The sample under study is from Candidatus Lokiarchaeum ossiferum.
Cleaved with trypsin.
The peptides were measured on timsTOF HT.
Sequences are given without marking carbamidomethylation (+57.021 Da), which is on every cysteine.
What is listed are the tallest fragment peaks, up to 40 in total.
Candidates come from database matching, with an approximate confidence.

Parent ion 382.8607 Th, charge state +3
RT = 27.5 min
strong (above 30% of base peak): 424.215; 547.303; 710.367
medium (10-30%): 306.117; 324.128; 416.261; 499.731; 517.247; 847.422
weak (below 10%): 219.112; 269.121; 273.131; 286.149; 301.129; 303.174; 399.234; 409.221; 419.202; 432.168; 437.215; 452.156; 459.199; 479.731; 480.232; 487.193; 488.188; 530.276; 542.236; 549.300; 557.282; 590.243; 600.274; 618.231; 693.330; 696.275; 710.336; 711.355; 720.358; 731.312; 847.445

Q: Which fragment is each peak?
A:
710.367	y5
547.303	y4
424.215	y6^2
416.261	y3
517.247	y8^2
324.128	int(GEH)
306.117	int(GEH-H2O)
847.422	y6
487.193	int(GEHY)
303.174	y2
286.149	y2-NH3
301.129	int(HY)
480.232	y7-NH3^2
399.234	y3-NH3
530.276	y4-NH3
693.330	y5-NH3
479.731	y7-H2O^2
600.274	b5
437.215	b4
432.168	int(HYM)
731.312	b6
409.221	a4
419.202	b4-H2O
219.112	b4^2

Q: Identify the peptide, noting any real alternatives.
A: {"LGEHYMLQR": "99%"}

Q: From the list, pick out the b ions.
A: b4, b5 and b6.

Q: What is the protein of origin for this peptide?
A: Crotonobetainyl-CoA reductase (NEF87_001191, A0ABY6HN16), residues 82 to 90 (not unique: other genes encoding it, 1).

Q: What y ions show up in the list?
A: y2, y3, y4, y5, y6 and y8.

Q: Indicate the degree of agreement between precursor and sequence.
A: -4.3 ppm, based on a calculated m/z of 382.8623.